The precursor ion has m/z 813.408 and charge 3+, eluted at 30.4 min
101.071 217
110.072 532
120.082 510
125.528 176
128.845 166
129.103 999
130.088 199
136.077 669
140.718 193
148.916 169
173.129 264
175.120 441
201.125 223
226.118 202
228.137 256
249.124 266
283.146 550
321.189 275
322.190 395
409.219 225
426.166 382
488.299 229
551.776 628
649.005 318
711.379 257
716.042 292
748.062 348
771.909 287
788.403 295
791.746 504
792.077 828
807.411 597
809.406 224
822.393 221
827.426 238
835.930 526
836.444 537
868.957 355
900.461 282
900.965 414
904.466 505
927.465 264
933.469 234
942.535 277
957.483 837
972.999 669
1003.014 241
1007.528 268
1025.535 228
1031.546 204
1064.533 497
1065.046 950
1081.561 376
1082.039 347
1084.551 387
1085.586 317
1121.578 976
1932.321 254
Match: FYDVNEGAILVDGHDIRDFSR - 90%
Mods: none
Intensity explained: 31%
Bonds covered: 9 of 20
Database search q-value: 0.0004
Protein match: ABC transporter (DEACI_0864, A0A8S0WEK1)
Residues: 430-450
Organism: Acididesulfobacillus acetoxydans
Neutral mass: 2437.202 Da
What each peak is:
110.072 → immonium H
120.082 → immonium F
136.077 → immonium Y
175.120 → y1
283.146 → a2
409.219 → y3
426.166 → b3
551.776 → y9 2+
771.909 → y13 2+
827.426 → y15-NH3 2+
835.930 → y15 2+
900.461 → y16 2+
900.965 → y16 2+ 13C
957.483 → y17 2+
1064.533 → y19 2+

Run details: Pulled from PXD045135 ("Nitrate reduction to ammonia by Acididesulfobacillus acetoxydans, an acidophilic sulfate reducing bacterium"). The sample under study is from Acididesulfobacillus acetoxydans. Experimental condition: strain: DSM 29876; material: cells; medium: anoxic basal medium with glycerol and yeast extract; time: mid-exponential phase; treatment: nitrate as electron acceptor (20 mM nitrate). Digest: trypsin. Precursors were fragmented using HCD; instrument: Orbitrap Exploris 480.